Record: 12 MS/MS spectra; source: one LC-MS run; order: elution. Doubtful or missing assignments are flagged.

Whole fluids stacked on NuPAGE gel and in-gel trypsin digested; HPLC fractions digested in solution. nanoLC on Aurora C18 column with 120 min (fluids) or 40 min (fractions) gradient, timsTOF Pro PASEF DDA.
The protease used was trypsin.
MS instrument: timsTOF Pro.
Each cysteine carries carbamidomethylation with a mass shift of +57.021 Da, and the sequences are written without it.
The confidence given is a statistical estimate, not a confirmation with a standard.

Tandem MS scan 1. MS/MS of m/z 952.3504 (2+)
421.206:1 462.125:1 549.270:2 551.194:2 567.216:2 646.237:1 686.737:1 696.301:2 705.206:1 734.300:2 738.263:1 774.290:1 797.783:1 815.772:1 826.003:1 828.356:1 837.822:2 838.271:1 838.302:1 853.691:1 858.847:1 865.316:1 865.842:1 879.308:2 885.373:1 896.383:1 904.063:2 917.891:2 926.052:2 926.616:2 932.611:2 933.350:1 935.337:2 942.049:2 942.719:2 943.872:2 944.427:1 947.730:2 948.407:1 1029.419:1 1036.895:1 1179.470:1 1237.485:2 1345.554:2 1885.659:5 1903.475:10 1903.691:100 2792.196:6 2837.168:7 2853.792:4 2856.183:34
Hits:
- NDEHACHCSEDCLEK [75%]
Ions assigned: y4 = 549.270 | b5 = 567.216 | y13^2+ = 837.822 | b14^2+ = 879.308 | precursor = 1903.691

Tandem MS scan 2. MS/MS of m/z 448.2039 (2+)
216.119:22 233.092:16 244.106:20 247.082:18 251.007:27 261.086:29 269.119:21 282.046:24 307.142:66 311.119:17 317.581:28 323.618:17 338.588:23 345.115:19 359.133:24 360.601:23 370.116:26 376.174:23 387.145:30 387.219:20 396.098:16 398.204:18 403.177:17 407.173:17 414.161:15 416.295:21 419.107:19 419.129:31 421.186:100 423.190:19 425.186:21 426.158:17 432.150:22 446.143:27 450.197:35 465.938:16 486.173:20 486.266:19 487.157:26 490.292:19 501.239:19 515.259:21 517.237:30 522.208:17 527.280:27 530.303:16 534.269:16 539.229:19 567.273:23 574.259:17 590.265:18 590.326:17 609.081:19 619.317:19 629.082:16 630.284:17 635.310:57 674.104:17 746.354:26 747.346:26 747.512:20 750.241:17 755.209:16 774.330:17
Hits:
- METLNCK [40%]
Ions assigned: a2 = 233.092 | b2 = 261.086 | y2 = 307.142 | y3-H2O = 403.177 | y3 = 421.186 | y4-NH3 = 517.237 | y4 = 534.269 | y5 = 635.310 | y6-H2O = 746.354

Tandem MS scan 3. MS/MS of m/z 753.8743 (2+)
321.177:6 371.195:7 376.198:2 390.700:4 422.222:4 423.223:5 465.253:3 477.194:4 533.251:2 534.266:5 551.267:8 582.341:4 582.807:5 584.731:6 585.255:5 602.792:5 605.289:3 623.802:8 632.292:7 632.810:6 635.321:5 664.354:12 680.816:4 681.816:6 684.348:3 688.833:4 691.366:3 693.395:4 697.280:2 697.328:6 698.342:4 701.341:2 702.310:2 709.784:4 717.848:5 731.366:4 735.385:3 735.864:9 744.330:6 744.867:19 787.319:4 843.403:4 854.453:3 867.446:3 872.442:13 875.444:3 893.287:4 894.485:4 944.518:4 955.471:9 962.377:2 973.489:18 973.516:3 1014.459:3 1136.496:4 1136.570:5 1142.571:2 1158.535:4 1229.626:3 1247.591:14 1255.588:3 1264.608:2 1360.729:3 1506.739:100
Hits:
- LEQYTHAIETSSK [99%]
Precursor error: -1.4 ppm | Backbone bonds with an ion: 11 of 12 | Stretches of unproven order: none
Ions assigned: y3 = 321.177 | b3 = 371.195 | y4 = 422.222 | y5-H2O = 533.251 | b4 = 534.266 | y5 = 551.267 | y11-H2O^2+ = 623.802 | y11^2+ = 632.810 | y6 = 664.354 | b12^2+ = 680.816 | y12-NH3^2+ = 688.833 | y12^2+ = 697.328 | y7 = 735.385 | precursor-H2O^2+ = 744.867 | b7 = 843.403 | y8-H2O = 854.453 | y8 = 872.442 | y9-H2O = 955.471 | y9 = 973.489 | y10 = 1136.570 | y11-NH3 = 1247.591 | b11-H2O = 1255.588 | y11 = 1264.608 | precursor = 1506.739

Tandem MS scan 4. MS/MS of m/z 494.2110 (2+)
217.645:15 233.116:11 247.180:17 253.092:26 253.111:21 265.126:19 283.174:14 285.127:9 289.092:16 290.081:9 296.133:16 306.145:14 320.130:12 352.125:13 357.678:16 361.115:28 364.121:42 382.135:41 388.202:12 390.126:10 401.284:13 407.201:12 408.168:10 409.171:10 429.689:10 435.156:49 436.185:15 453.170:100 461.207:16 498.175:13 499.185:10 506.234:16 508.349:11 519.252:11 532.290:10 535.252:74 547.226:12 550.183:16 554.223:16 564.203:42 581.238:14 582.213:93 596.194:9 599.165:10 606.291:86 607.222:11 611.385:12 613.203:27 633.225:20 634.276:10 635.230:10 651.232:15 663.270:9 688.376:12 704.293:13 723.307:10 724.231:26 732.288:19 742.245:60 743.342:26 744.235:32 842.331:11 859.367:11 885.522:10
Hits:
- EDHAECVK [95%]
Precursor error: -5.4 ppm | Backbone bonds with an ion: 6 of 7 | Stretches of unproven order: V7-K8
Ions assigned: internal-DH = 253.092 | internal-EC = 290.081 | internal-AEC = 361.115 | b3-H2O = 364.121 | b3 = 382.135 | y3-H2O = 388.202 | y7^2+ = 429.689 | b4-H2O = 435.156 | b4 = 453.170 | internal-HAEC = 498.175 | y4 = 535.252 | b5-H2O = 564.203 | b5 = 582.213 | y5 = 606.291 | b6-H2O = 724.231 | b6 = 742.245 | y6 = 743.342

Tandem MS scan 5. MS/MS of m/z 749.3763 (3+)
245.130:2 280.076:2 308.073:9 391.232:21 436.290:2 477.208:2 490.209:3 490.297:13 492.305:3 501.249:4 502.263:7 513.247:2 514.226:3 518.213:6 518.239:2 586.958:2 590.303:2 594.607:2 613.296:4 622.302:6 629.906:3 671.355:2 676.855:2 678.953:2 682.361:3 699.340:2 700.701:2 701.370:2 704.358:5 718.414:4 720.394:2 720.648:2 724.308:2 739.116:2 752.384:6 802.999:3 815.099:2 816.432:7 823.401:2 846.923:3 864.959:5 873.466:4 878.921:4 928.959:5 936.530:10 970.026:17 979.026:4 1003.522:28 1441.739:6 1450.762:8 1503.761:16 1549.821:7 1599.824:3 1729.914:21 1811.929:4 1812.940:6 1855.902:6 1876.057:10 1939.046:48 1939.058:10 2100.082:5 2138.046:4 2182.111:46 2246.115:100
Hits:
- M(ox)CPLPKPM(ox)QKPGMIDVPFK [99%]
Precursor error: -2.7 ppm | Backbone bonds with an ion: 9 of 18 | Stretches of unproven order: M1-C2, P3-L4, P7-K10, P11-G12, I14-D15, P17-K19
Ions assigned: a2 = 280.076 | b2 = 308.073 | y3 = 391.232 | internal-PLPK = 436.290 | y4 = 490.297 | internal-KPM(ox)Q = 501.249 | y9^2+ = 502.263 | b4 = 518.213 | b10-H2O^2+ = 613.296 | b10^2+ = 622.302 | b12^2+ = 699.340 | y6 = 718.414 | y13^2+ = 752.384 | y14^2+ = 816.432 | y15^2+ = 864.959 | b15^2+ = 878.921 | y17^2+ = 970.026 | y9 = 1003.522 | y13 = 1503.761 | b16 = 1855.902 | y17 = 1939.058 | precursor = 2246.115

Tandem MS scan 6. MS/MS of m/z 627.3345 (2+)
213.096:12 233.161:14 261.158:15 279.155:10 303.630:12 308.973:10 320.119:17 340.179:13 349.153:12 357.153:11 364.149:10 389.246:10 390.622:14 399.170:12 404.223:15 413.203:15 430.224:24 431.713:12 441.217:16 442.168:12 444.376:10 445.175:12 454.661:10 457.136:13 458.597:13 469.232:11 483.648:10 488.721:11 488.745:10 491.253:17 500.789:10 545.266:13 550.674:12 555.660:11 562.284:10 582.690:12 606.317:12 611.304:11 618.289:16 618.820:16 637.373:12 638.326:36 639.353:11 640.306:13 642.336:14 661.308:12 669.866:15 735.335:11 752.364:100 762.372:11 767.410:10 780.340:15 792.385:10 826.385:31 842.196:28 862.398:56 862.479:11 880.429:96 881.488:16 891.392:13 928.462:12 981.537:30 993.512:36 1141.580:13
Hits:
- LFLQNFSASAR [98%]
Precursor error: -1.6 ppm | Backbone bonds with an ion: 6 of 10 | Stretches of unproven order: L1-F2, A8-R11
Ions assigned: a2 = 233.161 | b2 = 261.158 | y4 = 404.223 | y8-H2O^2+ = 431.713 | y9-NH3^2+ = 488.745 | y5 = 491.253 | y10-NH3^2+ = 562.284 | precursor-NH3^2+ = 618.820 | y6 = 638.326 | y7-NH3 = 735.335 | y7 = 752.364 | y8-H2O = 862.398 | y8 = 880.429 | y9 = 993.512

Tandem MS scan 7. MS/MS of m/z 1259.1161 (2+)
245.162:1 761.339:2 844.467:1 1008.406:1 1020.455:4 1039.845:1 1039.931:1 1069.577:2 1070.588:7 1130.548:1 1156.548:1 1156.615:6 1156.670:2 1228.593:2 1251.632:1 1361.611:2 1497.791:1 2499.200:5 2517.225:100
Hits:
- AVSQM(ox)VEQMNQVSPQGTEVTLPK [85%]
- AVSQMVEQM(ox)NQVSPQGTEVTLPK [5%]
Precursor error: -2.9 ppm | Backbone bonds with an ion: 6 of 22 | Stretches of unproven order: A1-S3, Q4-E7, Q8-M9, N10-V12, P14-Q15, G16-K23
Ions assigned, assuming the first: b7 = 761.339 | y8 = 844.467 | b9 = 1020.455 | y10 = 1069.577 | y20^2+ = 1130.548 | y11 = 1156.615 | b12 = 1361.611 | y14 = 1497.791 | precursor = 2517.225

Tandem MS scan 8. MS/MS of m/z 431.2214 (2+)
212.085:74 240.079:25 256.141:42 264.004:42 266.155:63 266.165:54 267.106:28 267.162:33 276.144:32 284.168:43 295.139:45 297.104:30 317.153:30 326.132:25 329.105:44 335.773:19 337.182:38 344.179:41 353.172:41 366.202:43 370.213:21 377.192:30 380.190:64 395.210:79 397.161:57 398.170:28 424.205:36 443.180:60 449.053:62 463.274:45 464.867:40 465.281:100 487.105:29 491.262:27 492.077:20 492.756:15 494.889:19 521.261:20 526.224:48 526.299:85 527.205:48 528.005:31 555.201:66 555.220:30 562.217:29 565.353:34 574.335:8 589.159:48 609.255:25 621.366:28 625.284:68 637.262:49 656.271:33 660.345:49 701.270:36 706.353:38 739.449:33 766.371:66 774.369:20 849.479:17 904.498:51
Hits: not identified

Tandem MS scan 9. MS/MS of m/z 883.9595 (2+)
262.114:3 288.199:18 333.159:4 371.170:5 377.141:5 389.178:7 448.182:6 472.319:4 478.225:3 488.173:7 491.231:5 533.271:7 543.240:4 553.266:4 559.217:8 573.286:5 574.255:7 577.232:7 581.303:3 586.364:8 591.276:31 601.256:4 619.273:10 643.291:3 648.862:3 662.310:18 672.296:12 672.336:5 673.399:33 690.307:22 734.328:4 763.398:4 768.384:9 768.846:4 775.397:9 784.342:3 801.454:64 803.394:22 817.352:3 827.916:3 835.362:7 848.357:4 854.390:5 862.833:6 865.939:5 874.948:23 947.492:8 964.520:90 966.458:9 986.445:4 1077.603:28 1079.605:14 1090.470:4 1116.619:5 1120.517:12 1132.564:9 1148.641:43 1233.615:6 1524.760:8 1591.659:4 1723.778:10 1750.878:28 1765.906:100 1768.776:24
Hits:
- FEDGGLALYQSNAILR [55%]
- LEDGGFALYQSNAILR [35%]
Ions assigned, assuming the first: y2 = 288.199 | y4 = 472.319 | b5-H2O = 488.173 | y5 = 586.364 | a6 = 591.276 | b6-H2O = 601.256 | b6 = 619.273 | a7 = 662.310 | b7-H2O = 672.296 | y6 = 673.399 | b7 = 690.307 | a8 = 775.397 | y7 = 801.454 | b8 = 803.394 | precursor-H2O^2+ = 874.948 | y8-NH3 = 947.492 | y8 = 964.520 | b9 = 966.458 | y9 = 1077.603 | y10 = 1148.641

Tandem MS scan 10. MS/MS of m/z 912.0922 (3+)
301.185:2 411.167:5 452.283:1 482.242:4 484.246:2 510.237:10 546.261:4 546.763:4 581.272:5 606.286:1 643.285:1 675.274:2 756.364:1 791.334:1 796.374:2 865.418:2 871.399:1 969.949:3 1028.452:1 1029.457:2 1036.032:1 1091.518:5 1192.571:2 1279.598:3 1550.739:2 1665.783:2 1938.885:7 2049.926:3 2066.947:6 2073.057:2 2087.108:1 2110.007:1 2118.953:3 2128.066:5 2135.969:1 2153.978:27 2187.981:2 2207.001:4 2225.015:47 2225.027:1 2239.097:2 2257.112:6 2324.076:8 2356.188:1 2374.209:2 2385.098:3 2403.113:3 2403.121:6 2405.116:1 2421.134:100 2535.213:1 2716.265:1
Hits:
- QPGNSPSQPGLCFEQQMSQFEPLK [50%]
Ions assigned: b6 = 581.272 | y12^2+ = 756.364 | y16^2+ = 969.949 | y16 = 1938.885 | y17-NH3 = 2049.926 | y17 = 2066.947 | y18-H2O = 2135.969 | y18 = 2153.978

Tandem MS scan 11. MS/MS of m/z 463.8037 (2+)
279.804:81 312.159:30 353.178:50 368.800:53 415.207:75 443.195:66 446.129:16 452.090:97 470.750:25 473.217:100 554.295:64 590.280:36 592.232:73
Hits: unknown

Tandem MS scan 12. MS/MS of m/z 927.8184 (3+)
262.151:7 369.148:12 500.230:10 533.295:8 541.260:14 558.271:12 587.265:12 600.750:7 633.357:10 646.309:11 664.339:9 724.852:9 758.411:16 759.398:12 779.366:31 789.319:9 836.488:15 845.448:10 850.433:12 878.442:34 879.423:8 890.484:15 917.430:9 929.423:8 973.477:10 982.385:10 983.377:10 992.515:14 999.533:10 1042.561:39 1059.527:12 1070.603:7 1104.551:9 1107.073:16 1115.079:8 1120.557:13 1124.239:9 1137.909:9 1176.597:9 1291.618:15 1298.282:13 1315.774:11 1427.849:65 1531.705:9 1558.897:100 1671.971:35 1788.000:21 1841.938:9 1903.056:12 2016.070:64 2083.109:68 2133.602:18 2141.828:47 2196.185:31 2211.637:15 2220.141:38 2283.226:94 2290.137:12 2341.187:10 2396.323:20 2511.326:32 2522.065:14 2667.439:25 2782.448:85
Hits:
- NGVDLSIGSALFLHNTFKPHPEFLK [35%]
Ions assigned: y5 = 633.357 | y7-NH3 = 850.433 | b21-NH3^2+ = 1115.079 | y18 = 2083.109 | y19 = 2196.185 | y20 = 2283.226 | y21 = 2396.323 | y22 = 2511.326 | y24 = 2667.439